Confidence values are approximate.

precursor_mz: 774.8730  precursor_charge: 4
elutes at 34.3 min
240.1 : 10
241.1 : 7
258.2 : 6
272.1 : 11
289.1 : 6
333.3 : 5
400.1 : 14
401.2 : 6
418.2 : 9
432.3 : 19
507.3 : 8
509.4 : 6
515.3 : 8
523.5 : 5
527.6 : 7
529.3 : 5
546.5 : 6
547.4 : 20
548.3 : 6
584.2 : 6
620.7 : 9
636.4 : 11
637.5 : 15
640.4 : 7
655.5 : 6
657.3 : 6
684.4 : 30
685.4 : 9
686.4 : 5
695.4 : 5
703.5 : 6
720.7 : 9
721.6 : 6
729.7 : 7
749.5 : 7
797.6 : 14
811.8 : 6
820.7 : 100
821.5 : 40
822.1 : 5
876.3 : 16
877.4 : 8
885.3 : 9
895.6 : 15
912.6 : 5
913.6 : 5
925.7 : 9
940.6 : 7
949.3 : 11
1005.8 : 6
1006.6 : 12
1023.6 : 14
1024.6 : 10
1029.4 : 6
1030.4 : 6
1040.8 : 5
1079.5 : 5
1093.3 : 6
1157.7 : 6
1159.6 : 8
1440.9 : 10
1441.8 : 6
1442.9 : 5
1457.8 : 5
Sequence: QKVGQLEEQC[+57.0215]QEPC[+71.0371]QDTVKIHDVTGR
Reliability: 70%
Explained peaks: 333.3 [y(3)], 432.3 [y(4)], 547.4 [y(5)], 684.4 [y(6)], 797.6 [y(7)], 925.7 [y(8)], 515.3 [y(13)^3], 820.7 [y(14)^2], 885.3 [y(15)^2], 949.3 [y(16)^2], 1029.4 [y(17)^2], 1093.3 [y(18)^2], 1157.7 [y(19)^2], 912.6 [b(8)], 1040.8 [b(9)], 1457.8 [b(12)], 529.3 [y(5)-H2O], 1006.6 [y(9)-H2O], 876.3 [y(15)-H2O^2], 240.1 [b(2)-NH3], 523.5 [b(5)-H2O], 636.4 [b(6)-H2O], 637.5 [b(6)-NH3], 1023.6 [b(9)-NH3], 895.6 [b(8)-NH3 or y(22)^3], 548.3 [y(5) isotope], 685.4 [y(6) isotope]

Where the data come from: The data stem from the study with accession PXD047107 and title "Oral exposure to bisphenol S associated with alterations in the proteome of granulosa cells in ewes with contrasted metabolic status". Organism(s): Ovis aries. The sample: strain: Ile-de-France; material: granulosa cells from preovulatory follicles; fraction: gel band 3. Enzyme: trypsin. Measurements were performed with LTQ Orbitrap Velos as the instrument. Low-resolution MS/MS; allow 0.5 m/z on fragment masses.